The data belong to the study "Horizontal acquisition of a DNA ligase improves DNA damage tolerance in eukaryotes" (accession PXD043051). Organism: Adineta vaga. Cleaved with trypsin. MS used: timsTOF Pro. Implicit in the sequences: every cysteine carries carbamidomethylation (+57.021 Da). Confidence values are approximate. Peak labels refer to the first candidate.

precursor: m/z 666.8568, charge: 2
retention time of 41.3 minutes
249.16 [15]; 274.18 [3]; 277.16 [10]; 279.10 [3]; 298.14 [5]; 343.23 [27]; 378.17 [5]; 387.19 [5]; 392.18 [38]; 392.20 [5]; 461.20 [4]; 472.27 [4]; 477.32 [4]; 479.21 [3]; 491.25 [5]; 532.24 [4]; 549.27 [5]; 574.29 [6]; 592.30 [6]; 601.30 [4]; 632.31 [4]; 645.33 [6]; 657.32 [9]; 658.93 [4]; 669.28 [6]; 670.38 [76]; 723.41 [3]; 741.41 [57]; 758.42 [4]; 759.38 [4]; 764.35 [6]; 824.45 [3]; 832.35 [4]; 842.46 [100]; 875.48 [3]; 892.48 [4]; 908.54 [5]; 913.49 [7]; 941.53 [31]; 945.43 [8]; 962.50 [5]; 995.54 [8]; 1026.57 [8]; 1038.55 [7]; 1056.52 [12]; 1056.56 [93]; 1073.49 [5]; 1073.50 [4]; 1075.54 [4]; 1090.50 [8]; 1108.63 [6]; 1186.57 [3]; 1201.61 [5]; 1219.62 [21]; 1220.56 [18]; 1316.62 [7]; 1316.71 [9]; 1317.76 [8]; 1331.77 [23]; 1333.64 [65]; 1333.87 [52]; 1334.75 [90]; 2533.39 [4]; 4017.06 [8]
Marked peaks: 343.23 [y3 +PVK] | 472.27 [y4 +E] | 670.38 [y6 +PT] | 741.41 [y7 +A] | 842.46 [y8 +T] | 941.53 [y9 +V] | 1056.56 [y10 +D] | 1219.62 [y11 +Y] | 277.16 [b2 +IY] | 392.18 [b3 +D] | 491.25 [b4 +V] | 592.30 [b5 +T] | 723.41 [y7-H2O] | 824.45 [y8-H2O] | 1038.55 [y10-H2O] | 1201.61 [y11-H2O] | 601.30 [y11-H2O++] | 645.33 [b6-H2O] | 249.16 [a2] | 387.19 [int(DVTA)] | 479.21 [int(YDVT)]
Peptide call: IYDVTAPTEPVK, probability 99%
PTMs: none | Formula: C61H97N13O20 | Monoisotopic mass: 1331.6973 Da | Error: +1.3 ppm | Explained intensity: 53% | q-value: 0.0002 | Neutral mass: 1331.699 Da | Order not fixed by the main ion series: P7-T8, P10-K12